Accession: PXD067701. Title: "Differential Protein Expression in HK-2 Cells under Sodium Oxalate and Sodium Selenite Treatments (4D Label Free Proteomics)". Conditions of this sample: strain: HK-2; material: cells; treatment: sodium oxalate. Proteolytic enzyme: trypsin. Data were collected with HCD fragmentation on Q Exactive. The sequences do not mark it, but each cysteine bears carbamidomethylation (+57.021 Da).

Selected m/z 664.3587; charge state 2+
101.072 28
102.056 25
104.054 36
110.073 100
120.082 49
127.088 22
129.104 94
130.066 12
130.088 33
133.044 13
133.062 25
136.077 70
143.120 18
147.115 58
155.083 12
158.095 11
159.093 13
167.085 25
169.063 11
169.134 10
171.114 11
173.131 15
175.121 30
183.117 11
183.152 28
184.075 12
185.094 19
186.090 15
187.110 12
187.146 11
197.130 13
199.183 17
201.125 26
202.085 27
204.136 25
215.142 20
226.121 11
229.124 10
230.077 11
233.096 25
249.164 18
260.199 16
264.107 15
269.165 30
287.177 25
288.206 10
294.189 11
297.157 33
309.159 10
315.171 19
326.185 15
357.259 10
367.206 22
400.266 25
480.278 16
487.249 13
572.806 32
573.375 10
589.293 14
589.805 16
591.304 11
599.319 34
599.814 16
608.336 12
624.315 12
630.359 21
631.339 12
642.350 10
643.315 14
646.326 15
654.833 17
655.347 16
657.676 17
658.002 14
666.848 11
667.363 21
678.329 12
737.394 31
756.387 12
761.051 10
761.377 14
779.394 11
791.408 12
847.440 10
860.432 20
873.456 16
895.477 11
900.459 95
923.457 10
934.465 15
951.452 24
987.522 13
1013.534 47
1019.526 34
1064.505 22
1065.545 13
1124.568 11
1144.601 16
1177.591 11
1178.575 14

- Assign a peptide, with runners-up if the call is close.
  #1 GGSLLYEQLGYK: 99%

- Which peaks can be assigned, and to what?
  y7 at 900.459; y1-H2O at 129.104; imm. Y at 136.077; y1 at 147.115; y1-NH3 at 130.088; b4-H2O at 297.157; y6 at 737.394; imm. Q at 101.072; b3 at 202.085; imm. E at 102.056; a4 at 287.177; y3 at 367.206; b4 at 315.171; prec-H2O++ at 655.347; b3-H2O at 184.075

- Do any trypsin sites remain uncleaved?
  None present.

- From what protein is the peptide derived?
  Sodium-coupled neutral amino acid symporter 2 (SLC38A2, Q96QD8), residues 129 to 140.

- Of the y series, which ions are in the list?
  y1, y3, y6 and y7.

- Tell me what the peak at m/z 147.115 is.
  It is y1 at m/z 147.115: the last residue (K), charge 1+.